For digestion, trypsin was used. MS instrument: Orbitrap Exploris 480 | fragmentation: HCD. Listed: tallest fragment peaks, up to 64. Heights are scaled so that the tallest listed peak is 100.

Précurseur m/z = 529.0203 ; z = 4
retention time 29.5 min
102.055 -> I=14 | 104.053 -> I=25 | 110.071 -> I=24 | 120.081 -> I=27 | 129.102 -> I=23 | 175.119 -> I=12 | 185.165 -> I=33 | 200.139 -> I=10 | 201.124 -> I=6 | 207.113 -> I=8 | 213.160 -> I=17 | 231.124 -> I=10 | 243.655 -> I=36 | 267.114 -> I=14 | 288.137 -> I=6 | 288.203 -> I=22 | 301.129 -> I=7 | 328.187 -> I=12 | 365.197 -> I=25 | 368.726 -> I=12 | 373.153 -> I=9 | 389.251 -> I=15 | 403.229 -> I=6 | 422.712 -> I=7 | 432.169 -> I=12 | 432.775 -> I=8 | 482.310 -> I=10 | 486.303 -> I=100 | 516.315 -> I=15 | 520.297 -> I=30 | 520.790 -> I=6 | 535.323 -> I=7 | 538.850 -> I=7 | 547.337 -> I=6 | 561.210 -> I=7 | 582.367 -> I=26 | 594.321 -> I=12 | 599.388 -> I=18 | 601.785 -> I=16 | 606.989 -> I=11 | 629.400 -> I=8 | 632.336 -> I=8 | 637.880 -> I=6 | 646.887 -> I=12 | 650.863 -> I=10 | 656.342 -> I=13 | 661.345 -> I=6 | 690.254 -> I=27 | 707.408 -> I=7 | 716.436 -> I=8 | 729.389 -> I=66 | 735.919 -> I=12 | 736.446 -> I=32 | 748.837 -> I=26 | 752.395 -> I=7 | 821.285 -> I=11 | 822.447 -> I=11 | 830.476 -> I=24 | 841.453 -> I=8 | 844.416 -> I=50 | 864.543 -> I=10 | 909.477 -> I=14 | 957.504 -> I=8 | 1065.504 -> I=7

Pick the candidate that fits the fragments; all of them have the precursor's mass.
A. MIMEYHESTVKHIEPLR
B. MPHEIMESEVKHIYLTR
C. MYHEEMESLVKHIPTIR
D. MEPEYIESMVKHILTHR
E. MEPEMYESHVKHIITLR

The answer is MYHEEMESLVKHIPTIR, option C.

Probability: 0.99
Peaks accounted for: 486.303 (y4) | 243.655 (y4²⁺) | 185.165 (internal LV-CO) | 736.446 (y6) | 690.254 (b5) | 748.837 (b12-H2O²⁺) | 582.367 (y10²⁺) | 104.053 (imm. M) | 110.071 (imm. H) | 288.203 (y2) | 599.388 (y5) | 213.160 (internal LV) | 389.251 (y3) | 102.055 (imm. E) | 267.114 (a2) | 175.119 (y1) | 432.169 (b3) | 368.726 (y6²⁺) | 646.887 (y11²⁺) | 606.989 (y15³⁺) | 864.543 (y7) | 482.310 (y8²⁺) | 841.453 (y14²⁺) | 432.775 (y7²⁺) | 538.850 (y9²⁺) | 301.129 (internal YH) | 561.210 (b4) | 637.880 (y11-H2O²⁺) | 661.345 (y16³⁺) | 201.124 (internal SL)
Apparently also in the isolation window: QVNSILDLR, charge 2, m/z 529.31; its peaks: 403.229 (y3) | 516.315 (y4) | 629.400 (y5) | 830.476 (y7)